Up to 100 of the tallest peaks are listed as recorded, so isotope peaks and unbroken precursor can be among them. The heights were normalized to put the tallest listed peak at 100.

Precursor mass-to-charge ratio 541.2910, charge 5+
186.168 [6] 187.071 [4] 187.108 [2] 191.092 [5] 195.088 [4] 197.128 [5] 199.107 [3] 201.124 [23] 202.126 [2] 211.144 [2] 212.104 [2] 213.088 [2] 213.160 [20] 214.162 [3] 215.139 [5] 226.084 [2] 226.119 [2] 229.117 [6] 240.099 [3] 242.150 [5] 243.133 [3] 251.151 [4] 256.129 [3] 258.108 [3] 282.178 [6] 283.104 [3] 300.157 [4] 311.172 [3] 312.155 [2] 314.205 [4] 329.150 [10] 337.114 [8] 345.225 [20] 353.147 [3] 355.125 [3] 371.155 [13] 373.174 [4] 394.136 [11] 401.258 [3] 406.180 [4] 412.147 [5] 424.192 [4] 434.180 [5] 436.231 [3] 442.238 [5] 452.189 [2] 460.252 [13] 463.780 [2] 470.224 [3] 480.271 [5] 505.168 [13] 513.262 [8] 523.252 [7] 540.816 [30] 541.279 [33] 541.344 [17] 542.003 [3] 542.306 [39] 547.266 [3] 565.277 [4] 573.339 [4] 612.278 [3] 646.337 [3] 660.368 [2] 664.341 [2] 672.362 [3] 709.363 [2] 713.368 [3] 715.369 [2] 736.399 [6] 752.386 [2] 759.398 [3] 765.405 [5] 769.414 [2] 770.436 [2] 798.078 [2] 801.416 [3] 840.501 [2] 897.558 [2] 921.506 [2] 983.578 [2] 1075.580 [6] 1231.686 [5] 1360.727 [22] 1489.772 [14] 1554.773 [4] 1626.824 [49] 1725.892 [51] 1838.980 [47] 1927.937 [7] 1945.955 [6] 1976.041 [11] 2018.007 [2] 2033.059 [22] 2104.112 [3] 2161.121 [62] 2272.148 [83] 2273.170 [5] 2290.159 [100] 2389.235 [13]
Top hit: LVTVEGAGHLVHEERPLEYLDAVR (0.99)
Mods: none | Elemental formula: C120H192N34O37 | Error: -0.1 ppm | Explained intensity: 64% | Taxon: Streptomyces rimosus | Neutral mass: 2701.419 Da
Identified fragments:
345.23	y3
460.25	y4
573.34	y5
736.40	y6
1075.58	y9
1231.69	y10
1360.73	y11
1489.77	y12
1626.82	y13
1725.89	y14
1838.98	y15
1976.04	y16
2033.06	y17
2104.11	y18
2161.12	y19
2290.16	y20
2389.24	y21
213.16	b2
314.21	b3
442.24	y4-H2O
2272.15	y20-H2O
480.27	b10-H2O(2+)
187.07	internal EG
195.09	internal GH
201.12	internal VT
211.14	internal PL
215.14	internal LE-CO
229.12	internal VE
240.10	internal EGA-H2O
243.13	internal LE
251.15	internal HL
258.11	internal EGA
300.16	internal LDA
202.13	internal VT M+1
214.16	b2 M+1
2273.17	y20-H2O M+1

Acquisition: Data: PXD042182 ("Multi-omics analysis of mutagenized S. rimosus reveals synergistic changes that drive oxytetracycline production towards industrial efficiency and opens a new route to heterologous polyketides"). Sample origin: Streptomyces rimosus subsp. rimosus. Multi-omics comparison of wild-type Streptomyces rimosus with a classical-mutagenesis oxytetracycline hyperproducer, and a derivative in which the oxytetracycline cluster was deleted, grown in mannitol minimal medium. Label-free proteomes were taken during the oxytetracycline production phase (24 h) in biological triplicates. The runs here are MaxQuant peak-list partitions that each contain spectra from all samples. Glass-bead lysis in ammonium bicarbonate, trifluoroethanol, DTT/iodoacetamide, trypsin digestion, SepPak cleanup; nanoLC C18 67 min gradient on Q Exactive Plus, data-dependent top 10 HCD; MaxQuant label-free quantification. Conditions of this sample: material: cells. Enzyme used for proteolysis: trypsin. Fragments with a clear isotope pattern were recalculated as singly charged ions.